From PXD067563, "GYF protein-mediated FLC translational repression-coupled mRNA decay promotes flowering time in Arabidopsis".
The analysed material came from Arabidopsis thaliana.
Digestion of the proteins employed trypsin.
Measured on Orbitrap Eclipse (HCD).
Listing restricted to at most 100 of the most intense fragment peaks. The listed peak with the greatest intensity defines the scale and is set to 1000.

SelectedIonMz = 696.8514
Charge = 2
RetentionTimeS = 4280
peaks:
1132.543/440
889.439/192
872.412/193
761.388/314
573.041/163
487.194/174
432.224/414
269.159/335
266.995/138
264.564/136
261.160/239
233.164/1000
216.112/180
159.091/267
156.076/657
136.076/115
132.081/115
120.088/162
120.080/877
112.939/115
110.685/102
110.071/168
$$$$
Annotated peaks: 156.076 y1, 269.159 y2, 432.224 y3, 761.388 y6, 889.439 y7, 1132.543 y9, 261.160 b2, 872.412 y7-NH3, 233.164 a2, 487.194 internal-GWQD, 110.071 imm H, 120.080 imm F, 136.076 imm Y, 159.091 imm W
Possible identities:
#1 FLGWQDTLYLH | 99%
Molecular formula: C68H93N15O17
Calculated monoisotopic mass: 1391.6874 Da
Explained intensity: 83%
Bond coverage: 6 of 10
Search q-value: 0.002